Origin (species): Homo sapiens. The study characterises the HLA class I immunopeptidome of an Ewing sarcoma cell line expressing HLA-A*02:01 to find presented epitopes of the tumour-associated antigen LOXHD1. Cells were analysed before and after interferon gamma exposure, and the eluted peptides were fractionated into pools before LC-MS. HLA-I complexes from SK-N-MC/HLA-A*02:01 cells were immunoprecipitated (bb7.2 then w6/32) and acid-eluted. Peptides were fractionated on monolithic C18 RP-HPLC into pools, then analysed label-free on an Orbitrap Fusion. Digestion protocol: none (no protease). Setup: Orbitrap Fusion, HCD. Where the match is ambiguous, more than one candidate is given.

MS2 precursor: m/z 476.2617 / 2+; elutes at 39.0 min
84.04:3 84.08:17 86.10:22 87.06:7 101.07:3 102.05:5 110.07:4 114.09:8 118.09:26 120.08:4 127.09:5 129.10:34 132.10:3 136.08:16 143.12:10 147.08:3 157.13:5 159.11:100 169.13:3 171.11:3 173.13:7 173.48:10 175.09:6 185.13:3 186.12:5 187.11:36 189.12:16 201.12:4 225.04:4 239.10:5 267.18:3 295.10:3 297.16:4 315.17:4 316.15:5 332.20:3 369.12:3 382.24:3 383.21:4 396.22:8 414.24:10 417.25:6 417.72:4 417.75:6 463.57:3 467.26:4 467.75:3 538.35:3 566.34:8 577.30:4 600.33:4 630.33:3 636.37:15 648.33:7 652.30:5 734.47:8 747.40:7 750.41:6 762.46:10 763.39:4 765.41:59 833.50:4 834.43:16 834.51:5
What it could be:
  SVEGKVYAV (95%)
Modifications: none; Formula: C43H70N10O14; Monoisotopic mass: 950.5073 Da; Intensity explained: 60%; Bonds covered: 5 of 8; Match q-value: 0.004; Source protein: Kelch-like protein 8 (KLHL8, Q9P2G9); Order not fixed by the main ion series: S1-V2, G4-V6
Assignments:
84.04 3 imm E-H2O
84.08 17 imm K-NH3
86.10 22 ?
87.06 7 ?
101.07 3 ?
102.05 5 imm E
110.07 4 ?
114.09 8 ?
118.09 26 y1
120.08 4 ?
127.09 5 ?
129.10 34 ?
132.10 3 ?
136.08 16 imm Y
143.12 10 ?
147.08 3 ?
157.13 5 ?
159.11 100 a2
169.13 3 ?
171.11 3 y2-H2O
173.13 7 ?
173.48 10 ?
175.09 6 ?
185.13 3 ?
186.12 5 int(GK)
187.11 36 b2
189.12 16 y2
201.12 4 ?
225.04 4 ?
239.10 5 ?
267.18 3 ?
295.10 3 ?
297.16 4 int(EGK-H2O)
315.17 4 int(EGK)
316.15 5 b3
332.20 3 ?
369.12 3 ?
382.24 3 ?
383.21 4 y7++
396.22 8 ?
414.24 10 int(VEGK)
417.25 6 ?
417.72 4 b8++
417.75 6 ?
463.57 3 ?
467.26 4 precursor-H2O++
467.75 3 precursor-NH3++
538.35 3 ?
566.34 8 ?
577.30 4 ?
600.33 4 b6
630.33 3 ?
636.37 15 y6
648.33 7 ?
652.30 5 ?
734.47 8 ?
747.40 7 y7-H2O
750.41 6 ?
762.46 10 ?
763.39 4 b7
765.41 59 y7
833.50 4 ?
834.43 16 b8
834.51 5 ?